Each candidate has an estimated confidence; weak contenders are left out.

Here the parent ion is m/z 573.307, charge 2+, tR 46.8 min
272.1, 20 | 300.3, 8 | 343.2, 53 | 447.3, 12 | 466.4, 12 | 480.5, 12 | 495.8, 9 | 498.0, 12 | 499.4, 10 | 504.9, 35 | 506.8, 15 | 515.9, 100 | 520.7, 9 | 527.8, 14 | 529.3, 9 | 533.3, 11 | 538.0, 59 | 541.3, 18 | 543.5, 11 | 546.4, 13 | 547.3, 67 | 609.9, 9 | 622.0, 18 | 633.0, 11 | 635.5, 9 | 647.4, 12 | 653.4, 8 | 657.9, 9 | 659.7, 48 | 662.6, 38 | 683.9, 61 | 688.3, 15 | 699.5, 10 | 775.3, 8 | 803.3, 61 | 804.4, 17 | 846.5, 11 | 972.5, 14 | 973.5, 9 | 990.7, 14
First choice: DRVKSLFGSH
Match probability: 0.99
Modified residues: none; Monoisotopic mass: 1144.5989 Da; Cleavages seen: 7 of 9; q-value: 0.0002; Species: Schizosaccharomyces pombe; Order not shown by the fragments: S5-L6, G8-S9
What each peak is:
300.3	y3
447.3	y4
647.4	y6
775.3	y7
515.9	y9^2+
272.1	b2
499.4	b4
699.5	b6
846.5	b7
990.7	b9
972.5	b9-H2O
343.2	a3
973.5	b9-H2O iso1

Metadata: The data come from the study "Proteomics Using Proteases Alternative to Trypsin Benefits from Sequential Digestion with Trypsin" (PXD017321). Sample species: Schizosaccharomyces pombe OY26. Sample details: strain: oy26; material: whole cell lysate; extract: in-gel digest with AspN. Digestion enzyme: Asp-N. Note that the data were acquired on LTQ Orbitrap Elite with CID fragmentation. Low-resolution MS/MS; allow 0.5 m/z on fragment masses.